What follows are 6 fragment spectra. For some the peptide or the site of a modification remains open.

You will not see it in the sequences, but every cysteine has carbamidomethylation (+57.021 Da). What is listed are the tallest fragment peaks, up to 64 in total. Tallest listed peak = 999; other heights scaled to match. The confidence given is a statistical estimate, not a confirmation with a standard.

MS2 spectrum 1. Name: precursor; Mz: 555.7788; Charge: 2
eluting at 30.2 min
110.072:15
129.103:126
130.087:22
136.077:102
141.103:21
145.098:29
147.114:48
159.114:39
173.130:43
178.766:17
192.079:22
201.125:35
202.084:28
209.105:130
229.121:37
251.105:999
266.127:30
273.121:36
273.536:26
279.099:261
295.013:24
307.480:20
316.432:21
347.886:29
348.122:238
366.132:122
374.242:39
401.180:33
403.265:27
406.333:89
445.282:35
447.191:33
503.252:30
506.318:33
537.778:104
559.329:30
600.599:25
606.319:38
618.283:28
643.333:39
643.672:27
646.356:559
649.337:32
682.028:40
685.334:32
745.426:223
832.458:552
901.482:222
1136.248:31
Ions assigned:
147.114 y1+ +K
374.242 y3+ +QV
445.282 y4+ +A
559.329 y5+ +N
646.356 y6+ +S
745.426 y7+ +V
832.458 y8+ +S
279.099 b2+ +DY
366.132 b3+ +S
129.103 y1-H2O+
130.087 y1-NH3+
348.122 b3-H2O+
447.191 b4-H2O+
251.105 a2+
202.084 internal-SN
273.121 internal-SNA
401.180 internal-SNAQ
136.077 imm Y
Peptide call: DYSVSNAQVK, confident, 99%
Chemical formula: C47H75N13O18
Measured neutral mass: 1109.543 Da

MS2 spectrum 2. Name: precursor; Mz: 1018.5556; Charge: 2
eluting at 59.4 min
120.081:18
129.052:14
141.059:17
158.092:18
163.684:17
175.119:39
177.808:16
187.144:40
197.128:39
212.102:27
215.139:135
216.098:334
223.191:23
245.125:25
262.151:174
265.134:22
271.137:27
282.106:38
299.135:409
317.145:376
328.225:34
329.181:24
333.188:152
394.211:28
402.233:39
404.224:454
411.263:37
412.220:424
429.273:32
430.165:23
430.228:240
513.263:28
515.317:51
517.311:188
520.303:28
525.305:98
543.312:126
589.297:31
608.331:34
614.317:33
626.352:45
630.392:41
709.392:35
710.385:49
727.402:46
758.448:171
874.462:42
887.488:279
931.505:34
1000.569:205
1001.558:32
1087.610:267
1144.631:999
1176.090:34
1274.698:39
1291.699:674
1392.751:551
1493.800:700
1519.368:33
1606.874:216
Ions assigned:
175.119 y1+ +R
262.151 y2+ +S
333.188 y3+ +A
404.224 y4+ +A
517.311 y5+ +I
630.392 y6+ +L
758.448 y7+ +Q
887.488 y8+ +E
1000.569 y9+ +L
1087.610 y10+ +S
1144.631 y11+ +G
1291.699 y12+ +F
1392.751 y13+ +T
1493.800 y14+ +T
1606.874 y15+ +L
216.098 b2+ +SQ
317.145 b3+ +T
430.228 b4+ +L
543.312 b5+ +L
158.092 y1-NH3+
245.125 y2-NH3+
299.135 b3-H2O+
412.220 b4-H2O+
525.305 b5-H2O+
626.352 b6-H2O+
727.402 b7-H2O+
874.462 b8-H2O+
402.233 a4+
515.317 a5+
187.144 internal-TL-CO
197.128 internal-TL-H2O
215.139 internal-TL
328.225 internal-TLL
429.273 internal-TLLT
120.081 imm F
Peptide call: SQTLLTTFGSLEQLIAASR, confident, 99%
Chemical formula: C89H150N24O30
Measured neutral mass: 2035.097 Da

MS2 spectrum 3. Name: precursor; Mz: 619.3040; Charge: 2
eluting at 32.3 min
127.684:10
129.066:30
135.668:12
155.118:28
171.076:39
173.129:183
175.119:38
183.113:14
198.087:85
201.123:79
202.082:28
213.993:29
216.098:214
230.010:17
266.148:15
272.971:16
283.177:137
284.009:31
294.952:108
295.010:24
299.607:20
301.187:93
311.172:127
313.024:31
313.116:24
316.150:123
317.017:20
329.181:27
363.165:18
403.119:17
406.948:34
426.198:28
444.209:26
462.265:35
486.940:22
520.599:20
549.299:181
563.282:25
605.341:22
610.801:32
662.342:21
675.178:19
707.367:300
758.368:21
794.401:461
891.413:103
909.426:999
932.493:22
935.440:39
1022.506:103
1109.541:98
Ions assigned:
175.119 y1+ +R
462.265 y4+ +SSL
549.299 y5+ +S
707.367 y7+ +SA
794.401 y8+ +S
909.426 y9+ +D
1022.506 y10+ +I
1109.541 y11+ +S
129.066 b2+ +GA
216.098 b3+ +S
329.181 b4+ +I
444.209 b5+ +D
891.413 y9-H2O+
198.087 b3-H2O+
311.172 b4-H2O+
426.198 b5-H2O+
301.187 a4+
173.129 internal-SI-CO
183.113 internal-SI-H2O
201.123 internal-SI
316.150 internal-SID
Peptide call: GASIDSSASSSLR, confident, 99%
Chemical formula: C48H84N16O22
Measured neutral mass: 1236.593 Da

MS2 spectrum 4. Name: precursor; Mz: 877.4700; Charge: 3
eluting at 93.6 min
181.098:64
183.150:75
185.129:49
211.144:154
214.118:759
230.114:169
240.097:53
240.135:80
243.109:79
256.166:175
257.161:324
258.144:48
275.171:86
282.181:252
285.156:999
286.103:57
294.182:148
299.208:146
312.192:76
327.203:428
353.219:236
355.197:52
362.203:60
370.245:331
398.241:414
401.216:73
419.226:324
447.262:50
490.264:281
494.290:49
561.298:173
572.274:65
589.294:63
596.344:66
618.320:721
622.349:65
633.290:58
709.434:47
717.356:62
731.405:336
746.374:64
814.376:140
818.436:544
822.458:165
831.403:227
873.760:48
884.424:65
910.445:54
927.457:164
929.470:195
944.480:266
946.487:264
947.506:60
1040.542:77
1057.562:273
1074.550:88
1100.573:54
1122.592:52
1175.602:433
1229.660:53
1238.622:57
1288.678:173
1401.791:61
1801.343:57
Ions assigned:
275.171 y2+ +QK
362.203 y3+ +S
419.226 y4+ +G
490.264 y5+ +A
561.298 y6+ +A
618.320 y7+ +G
731.405 y8+ +I
818.436 y9+ +S
946.487 y10+ +Q
1074.550 y11+ +Q
1175.602 y12+ +T
1288.678 y13+ +L
214.118 b3+ +AAA
285.156 b4+ +A
398.241 b5+ +L
596.344 b7+ +PT
257.161 y2-H2O+
258.144 y2-NH3+
401.216 y4-H2O+
929.470 y10-NH3+
370.245 a5+
183.150 internal-LP-CO
185.129 internal-AL
211.144 internal-LP
230.114 internal-TQ
243.109 internal-QN
256.166 internal-AAL
282.181 internal-ALP
294.182 internal-LPT-H2O
312.192 internal-LPT
327.203 internal-AAAL
353.219 internal-AALP
Peptide call: AAAALPTLYN[Deamidated]QNLLTQQSIGAAGSQK, doubtful, 30%; else AAAALPTLYNQN[Deamidated]LLTQQSIGAAGSQK, doubtful, 25%; else AAAALPTLYNQNLLTQQSIGAAGSQK with an M+1 precursor, doubtful, 20%; else AAAALPTLYNQ[Deamidated]NLLTQQSIGAAGSQK, doubtful, 20%
Measured neutral mass: 2629.388 Da

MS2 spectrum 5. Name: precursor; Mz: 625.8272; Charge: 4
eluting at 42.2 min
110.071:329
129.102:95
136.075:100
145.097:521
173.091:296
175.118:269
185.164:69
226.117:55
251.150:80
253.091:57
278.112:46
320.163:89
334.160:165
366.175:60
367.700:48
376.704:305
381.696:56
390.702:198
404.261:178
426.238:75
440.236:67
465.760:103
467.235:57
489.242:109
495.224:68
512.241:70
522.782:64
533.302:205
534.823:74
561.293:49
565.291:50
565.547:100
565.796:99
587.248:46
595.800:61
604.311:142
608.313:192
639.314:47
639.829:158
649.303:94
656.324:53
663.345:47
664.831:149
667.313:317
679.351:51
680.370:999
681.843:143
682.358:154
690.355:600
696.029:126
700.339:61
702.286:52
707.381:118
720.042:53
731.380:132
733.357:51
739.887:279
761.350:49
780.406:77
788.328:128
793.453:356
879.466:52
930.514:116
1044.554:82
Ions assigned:
175.118 y1+ +R
404.261 y3+ +TK
533.302 y4+ +E
680.370 y5+ +F
793.453 y6+ +L
930.514 y7+ +H
465.760 y7++
1044.554 y8+ +N
522.782 y8++
604.311 y9++ +Y
639.829 y10++ +A
690.355 y11++ +T
739.887 y12++ +V
696.029 y17+++
565.291 y19++++ +TA
663.345 y5-NH3+
595.800 y9-NH3++
681.843 y11-NH3++
731.380 y12-NH3++
226.117 b2-NH3+
512.241 b5-NH3+
145.097 internal-TA-CO
173.091 internal-TA
251.150 internal-HL
253.091 internal-DH
278.112 internal-YN
366.175 internal-DHL
110.071 imm H
136.075 imm Y
565.547 y19++++ M+1
565.796 y19++++ M+2
Peptide call: [Carbamyl]-AKTANKDHLVTAYNHLFETKR, confident, 99%
Chemical formula: C110H174N34O33
Measured neutral mass: 2499.280 Da

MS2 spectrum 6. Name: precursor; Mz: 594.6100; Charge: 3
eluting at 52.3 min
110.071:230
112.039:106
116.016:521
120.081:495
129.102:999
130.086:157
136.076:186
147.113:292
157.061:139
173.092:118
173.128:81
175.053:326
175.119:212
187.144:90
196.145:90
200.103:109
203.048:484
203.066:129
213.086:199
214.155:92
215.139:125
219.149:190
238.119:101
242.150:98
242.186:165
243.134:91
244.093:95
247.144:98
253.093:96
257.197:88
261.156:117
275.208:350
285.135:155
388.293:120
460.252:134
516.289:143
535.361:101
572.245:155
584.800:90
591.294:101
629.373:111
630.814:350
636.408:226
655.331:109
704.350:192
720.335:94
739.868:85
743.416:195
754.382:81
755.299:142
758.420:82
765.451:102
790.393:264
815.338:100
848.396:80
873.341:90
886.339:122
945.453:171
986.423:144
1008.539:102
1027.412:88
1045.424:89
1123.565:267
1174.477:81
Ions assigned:
147.113 y1+ +K
275.208 y2+ +K
388.293 y3+ +L
535.361 y4+ +F
636.408 y5+ +T
765.451 y6+ +E
1008.539 y8+ +NE
1123.565 y9+ +D
630.814 y10++ +H
704.350 y11++ +F
739.868 y12++ +A
790.393 y13++ +T
203.048 b1+ +[Acetyl]-C
129.102 y1-H2O+
130.086 y1-NH3+
257.197 y2-H2O+
175.053 a1+
110.071 imm H
120.081 imm F
Peptide call: [Acetyl]-CTAFHDNEETFLKK, confident, 99%
Chemical formula: C78H116N20O26S
Measured neutral mass: 1780.808 Da

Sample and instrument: This sample is of Homo sapiens origin. Fragmentation: HCD.